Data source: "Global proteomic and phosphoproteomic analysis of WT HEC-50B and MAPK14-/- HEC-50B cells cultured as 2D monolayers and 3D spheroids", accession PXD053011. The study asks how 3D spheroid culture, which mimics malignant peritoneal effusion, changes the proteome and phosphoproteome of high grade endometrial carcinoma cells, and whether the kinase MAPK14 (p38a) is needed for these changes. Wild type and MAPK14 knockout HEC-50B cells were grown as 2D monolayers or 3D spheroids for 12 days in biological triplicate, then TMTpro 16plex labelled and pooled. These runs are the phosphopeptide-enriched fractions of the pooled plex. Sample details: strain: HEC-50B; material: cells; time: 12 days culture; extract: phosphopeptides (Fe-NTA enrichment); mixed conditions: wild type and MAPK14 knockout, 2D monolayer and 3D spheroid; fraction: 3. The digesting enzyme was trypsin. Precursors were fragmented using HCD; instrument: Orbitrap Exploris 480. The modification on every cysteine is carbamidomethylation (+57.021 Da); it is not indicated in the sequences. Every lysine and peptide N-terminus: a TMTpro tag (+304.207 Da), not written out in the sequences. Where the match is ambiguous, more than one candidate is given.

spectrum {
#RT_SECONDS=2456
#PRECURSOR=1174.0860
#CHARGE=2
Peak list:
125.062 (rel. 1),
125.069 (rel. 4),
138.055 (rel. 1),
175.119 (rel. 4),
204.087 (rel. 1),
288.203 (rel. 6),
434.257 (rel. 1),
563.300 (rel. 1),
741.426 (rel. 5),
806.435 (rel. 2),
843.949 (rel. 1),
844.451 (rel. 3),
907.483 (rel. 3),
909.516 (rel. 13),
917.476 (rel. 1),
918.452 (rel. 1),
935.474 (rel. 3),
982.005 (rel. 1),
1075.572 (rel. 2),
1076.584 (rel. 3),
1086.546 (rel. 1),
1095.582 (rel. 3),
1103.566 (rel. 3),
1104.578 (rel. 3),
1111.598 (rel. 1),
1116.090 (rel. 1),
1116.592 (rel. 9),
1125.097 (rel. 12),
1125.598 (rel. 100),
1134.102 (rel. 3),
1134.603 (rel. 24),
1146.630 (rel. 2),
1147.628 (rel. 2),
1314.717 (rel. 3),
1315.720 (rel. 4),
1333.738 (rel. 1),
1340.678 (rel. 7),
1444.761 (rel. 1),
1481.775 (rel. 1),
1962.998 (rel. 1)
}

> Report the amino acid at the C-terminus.
Arginine, i.e. R.

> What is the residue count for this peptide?
It contains 19 residues.

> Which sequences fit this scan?
EESREPAPAS(ph)PAPAGVEIR (0.99)

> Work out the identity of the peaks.
y1 (175.12); y2 (288.20); y7 (741.43); y9 (909.52); b1 (434.26); b2 (563.30); b4 (806.44); b5 (935.47); b7 (1103.57); y12-H3PO4 (1146.63); y14-H3PO4 (1314.72); y17-H3PO4²⁺ (843.95); b5-NH3 (918.45); b7-NH3 (1086.55); b10-H3PO4 (1340.68); a5 (907.48); a7 (1075.57); precursor-H3PO4²⁺ (1125.10); b7 13C (1104.58); y12-H3PO4 13C (1147.63); y14-H3PO4 13C (1315.72)

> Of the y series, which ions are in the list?
y1, y2, y7 and y9.

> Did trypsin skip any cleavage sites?
Cleavage did not occur after R4; the total is 1.

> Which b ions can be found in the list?
b1, b2, b4, b5 and b7.